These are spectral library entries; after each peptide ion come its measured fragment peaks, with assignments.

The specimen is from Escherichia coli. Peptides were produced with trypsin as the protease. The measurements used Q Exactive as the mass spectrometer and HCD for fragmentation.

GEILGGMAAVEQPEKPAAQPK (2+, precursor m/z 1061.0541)
(147.11, 6.9) [y1]
(187.07, 29.3) [b2]
(225.09, 7.3)
(226.15, 10.9) [y2-18]
(227.10, 15.0) [internal PE]
(240.13, 17.7) [internal PAA]
(244.17, 57.9) [y2]
(258.11, 8.2) [internal EQ]
(272.16, 10.2) [a3]
(300.15, 68.2) [b3]
(317.13, 12.1) [internal GGMA]
(331.14, 7.2) [internal GMAA]
(337.19, 6.7)
(338.17, 10.9)
(354.21, 17.6) [y3-18]
(355.20, 51.1) [y3-17]
(357.18, 13.4) [internal VEQ]
(359.17, 6.8) [internal LGGM]
(368.19, 39.4) [internal PAAQ]
(371.19, 6.9)
(388.16, 14.7)
(413.24, 6.4) [b4]
(414.20, 10.0)
(425.24, 8.4)
(430.21, 12.9)
(443.26, 9.0) [y4]
(451.26, 13.3)
(483.25, 6.8) [internal QPEK]
(487.23, 7.0)
(496.29, 17.3)
(501.25, 6.3)
(523.29, 8.3) [internal PEKPA]
(527.29, 7.2) [b6]
(582.32, 7.0)
(588.28, 6.6)
(594.33, 23.9) [y6-17]
(611.35, 88.4) [y6]
(616.28, 11.8)
(658.32, 12.6) [b7]
(687.31, 12.7)
(705.36, 9.3)
(722.38, 68.2)
(729.36, 12.6) [b8]
(739.45, 25.0) [y7]
(782.39, 7.2) [b9-18]
(800.40, 12.4) [b9]
(832.42, 7.8)
(854.95, 6.9) [y17^2]
(855.43, 9.1)
(899.46, 6.8) [b10]
(948.51, 7.8) [y9-17]
(965.54, 100.0) [y9]
(1076.56, 23.0) [y10-17]
(1078.56, 6.5)
(1093.60, 9.0) [y10]
(1204.63, 12.0) [y11-18]
(1222.64, 39.1) [y11]
(1321.71, 29.5) [y12]
(1392.76, 30.3) [y13]
(1393.74, 20.4)
(1463.79, 31.6) [y14]
(1465.76, 9.5)
(1651.85, 11.6) [y16]
(1708.88, 27.3) [y17]
Chance of being right: 0.99

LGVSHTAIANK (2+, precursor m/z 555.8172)
(84.04, 7.0)
(84.08, 91.5) [imm(K-17)]
(86.10, 45.2) [imm(L/I)]
(87.06, 5.9) [imm(N)]
(96.29, 10.6)
(110.07, 69.7) [imm(H)]
(112.09, 4.6)
(120.08, 6.4)
(129.10, 100.0) [y1-18]
(130.09, 22.8) [y1-17]
(136.08, 13.1)
(143.12, 29.7) [a2]
(147.11, 28.6) [y1]
(156.08, 6.9)
(167.09, 4.6)
(171.11, 17.2) [b2]
(175.12, 15.3)
(184.11, 4.9)
(186.12, 6.6)
(195.09, 16.4)
(204.13, 18.9)
(209.09, 5.0)
(212.10, 7.3)
(213.10, 6.0)
(225.10, 13.0)
(226.12, 17.9)
(239.11, 4.8)
(242.15, 4.9)
(242.19, 8.5) [a3]
(244.13, 10.0) [y2-17]
(253.09, 7.5)
(261.16, 17.2) [y2]
(323.18, 7.7)
(332.19, 9.9) [y3]
(334.15, 12.2)
(338.11, 5.7)
(341.19, 55.4)
(345.22, 26.8)
(352.16, 25.2)
(397.18, 6.7) [internal SHTA]
(409.18, 10.7)
(412.22, 7.2) [y8-18^2]
(421.23, 7.0) [y8^2]
(436.29, 5.4)
(456.22, 11.1)
(460.25, 15.2)
(466.28, 5.0)
(470.76, 5.1) [y9^2]
(499.27, 8.7) [y10^2]
(537.28, 15.7)
(575.28, 6.9)
(595.32, 5.2) [b6]
(614.31, 6.6)
(617.36, 11.0) [y6]
(646.31, 9.5)
(648.34, 6.2) [b7-18]
(662.85, 7.7)
(666.36, 11.3) [b7]
(737.39, 4.8) [y7-17]
(754.42, 5.8) [y7]
(775.36, 4.8)
(779.44, 6.7) [b8]
(841.45, 6.5) [y8]
(889.40, 4.7)
Chance of being right: 0.99

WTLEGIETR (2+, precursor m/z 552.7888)
(84.04, 18.0) [imm(E-18)]
(84.08, 23.3)
(86.10, 94.0) [imm(L/I)]
(96.30, 9.3)
(102.06, 9.2) [imm(E)]
(110.07, 5.9)
(120.08, 33.1)
(127.09, 28.9)
(129.10, 30.4)
(130.06, 55.1)
(130.09, 11.9)
(132.08, 23.7)
(136.08, 39.2)
(140.07, 15.6)
(147.11, 11.0)
(158.09, 5.9) [y1-17]
(159.09, 100.0) [imm(W)]
(159.11, 60.4)
(169.13, 14.5)
(170.06, 15.9)
(170.10, 10.2)
(171.11, 5.0)
(173.13, 5.6)
(175.09, 13.0)
(175.12, 23.0) [y1]
(184.11, 9.2)
(185.09, 6.7)
(187.07, 5.5)
(187.09, 7.0)
(187.11, 33.3)
(187.14, 11.9)
(197.13, 16.7)
(199.11, 6.1)
(203.08, 5.9)
(212.10, 5.6)
(215.12, 10.1)
(215.14, 18.2)
(216.11, 6.6)
(227.10, 5.6)
(242.13, 9.4)
(243.11, 5.5)
(253.10, 11.3)
(260.14, 11.4) [a2]
(270.12, 15.0) [b2-18]
(271.11, 13.0)
(276.17, 33.2) [y2]
(288.13, 9.4) [b2]
(310.18, 5.9)
(356.20, 9.1)
(383.22, 6.4)
(405.21, 8.6) [y3]
(548.32, 8.8)
(575.31, 37.7) [y5]
(576.32, 9.1)
(588.31, 5.1)
(605.34, 41.3)
(686.34, 5.5) [y6-18]
(703.39, 5.6)
(704.38, 21.8)
(705.35, 7.1)
(805.45, 29.8)
(817.44, 34.5) [y7]
(918.50, 23.6)
(919.52, 8.1)
Chance of being right: 0.99

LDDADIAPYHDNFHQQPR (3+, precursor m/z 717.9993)
(159.08, 12.5) [internal DA-28]
(169.10, 13.8) [internal AP]
(175.12, 31.8) [y1]
(183.11, 26.9)
(187.07, 17.3) [internal DA]
(200.14, 11.9)
(201.12, 47.6) [a2]
(216.13, 13.9)
(229.12, 52.7) [b2]
(231.06, 20.2) [internal DD]
(234.14, 64.6)
(253.09, 14.9) [internal HD]
(262.15, 27.3)
(272.17, 30.7) [y2]
(297.16, 10.3)
(300.16, 15.1) [internal ADI]
(302.10, 46.7) [internal DDA]
(337.19, 11.2)
(344.14, 44.7) [b3]
(347.23, 15.6)
(387.19, 10.1) [a4]
(398.18, 11.0) [internal PYH]
(400.23, 22.1) [y3]
(415.18, 12.9) [b4]
(417.12, 33.6) [internal DDAD]
(427.16, 11.3)
(466.23, 19.3)
(528.29, 27.8) [y4]
(530.21, 19.2) [b5]
(544.29, 10.2)
(579.27, 26.1)
(579.78, 12.6)
(589.77, 70.5) [y9^2]
(603.84, 12.0)
(628.81, 15.5)
(665.35, 46.5) [y5]
(671.30, 17.0) [y10^2]
(696.38, 35.0)
(698.39, 15.4)
(711.32, 15.2) [y11-17^2]
(714.43, 19.2)
(719.83, 100.0) [y11^2]
(735.39, 17.4)
(755.35, 50.2) [y12^2]
(791.40, 39.1)
(811.89, 16.5) [y13^2]
(812.41, 23.6) [y6]
(813.42, 48.1)
(827.52, 20.7)
(848.48, 19.8)
(869.42, 11.0)
(869.91, 10.7)
(919.50, 27.2)
(926.46, 45.7) [y7]
(962.43, 12.5) [y16^2]
(964.57, 10.2)
(976.48, 29.4)
(1019.96, 10.2) [y17^2]
(1041.48, 55.5) [y8]
(1089.57, 21.5)
(1178.55, 29.2) [y9]
(1256.61, 27.0)
(1341.60, 14.9) [y10]
(1438.66, 49.3) [y11]
Chance of being right: 0.99

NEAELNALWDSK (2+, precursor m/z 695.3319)
(101.07, 33.5)
(102.05, 60.0) [imm(E)]
(110.07, 90.2)
(120.08, 65.3)
(129.10, 100.0) [y1-18]
(130.09, 32.0) [y1-17]
(136.08, 60.5)
(141.07, 27.3)
(143.12, 36.6)
(147.11, 40.4) [y1]
(155.08, 16.5)
(157.06, 15.0)
(159.09, 23.8) [imm(W)]
(171.08, 18.7)
(173.09, 18.5)
(173.13, 13.9)
(175.12, 43.9)
(181.06, 19.5)
(183.15, 55.8)
(185.06, 16.9)
(186.09, 17.0)
(187.14, 60.6)
(195.08, 14.6)
(197.13, 19.8)
(199.07, 33.3)
(199.18, 28.6)
(200.14, 14.4)
(201.09, 18.1)
(201.12, 16.4)
(211.14, 30.6)
(212.10, 63.4)
(215.14, 27.6)
(216.10, 75.1) [a2]
(226.08, 41.9) [b2-18]
(227.07, 16.4) [b2-17]
(227.18, 16.6)
(228.13, 23.1)
(231.10, 13.2)
(234.14, 55.3) [y2]
(240.10, 41.2)
(244.09, 88.5) [b2]
(253.09, 18.8)
(256.09, 14.1)
(282.18, 34.3)
(298.10, 17.8) [b3-17]
(299.17, 35.1) [internal LNA]
(315.13, 41.3) [b3]
(337.15, 15.8)
(349.17, 29.4) [y3]
(399.20, 22.4)
(535.25, 44.4) [y4]
(590.32, 15.2)
(627.31, 13.8)
(648.34, 23.8) [y5]
(719.37, 42.4) [y6]
(832.45, 15.1)
(833.42, 21.3) [y7]
(869.43, 18.5)
(933.50, 23.3)
(940.47, 25.8)
(946.50, 19.3) [y8]
(1146.58, 15.7) [y10]
(1150.61, 20.4)
(1163.59, 14.7)
Chance of being right: 0.90

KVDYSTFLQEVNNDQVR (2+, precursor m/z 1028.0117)
(167.12, 6.2)
(171.11, 9.5)
(175.12, 37.5) [y1]
(183.15, 27.8)
(199.11, 9.6)
(200.18, 15.3) [a2]
(210.16, 7.2) [b2-18]
(211.15, 5.7) [b2-17]
(228.17, 6.1) [b2]
(247.14, 11.6)
(251.10, 16.2) [internal YS]
(279.10, 15.4) [internal DY]
(297.19, 8.3)
(312.16, 6.8)
(315.20, 10.1) [a3]
(325.19, 21.2) [b3-18]
(326.17, 12.5) [b3-17]
(343.20, 36.6) [b3]
(357.18, 5.7) [internal QEV]
(402.25, 77.7) [y3]
(431.16, 8.2)
(449.17, 12.4)
(461.24, 5.6)
(478.27, 22.8) [a4]
(506.26, 7.5) [b4]
(517.28, 11.5) [y4]
(565.30, 5.8) [a5]
(593.30, 5.8) [b5]
(596.23, 8.9)
(600.37, 5.5)
(631.32, 13.5) [y5]
(666.35, 9.1) [a6]
(694.34, 8.1) [b6]
(728.33, 8.6) [y6-17]
(745.36, 45.7) [y6]
(813.42, 13.7) [a7]
(823.40, 10.6) [b7-18]
(841.41, 17.0) [b7]
(844.42, 49.9) [y7]
(926.49, 5.9)
(954.50, 9.2) [b8]
(955.48, 11.4) [y8-18]
(973.47, 49.0) [y8]
(1019.00, 8.6) [precursor-18^2]
(1019.50, 17.1) [precursor-17^2]
(1083.52, 13.8) [y9-18]
(1084.50, 34.2) [y9-17]
(1101.53, 74.7) [y9]
(1211.61, 6.1) [b10]
(1212.57, 6.7)
(1214.61, 100.0) [y10]
(1216.60, 6.7)
(1344.64, 8.7) [y11-17]
(1361.68, 68.9) [y11]
(1363.66, 11.6)
(1445.71, 8.6) [y12-17]
(1462.73, 49.9) [y12]
(1513.73, 6.6)
(1532.72, 10.6) [y13-17]
(1549.76, 62.5) [y13]
(1712.83, 40.8) [y14]
(1810.78, 9.1)
(1827.85, 39.2) [y15]
(1926.91, 13.0) [y16]
Chance of being right: 0.99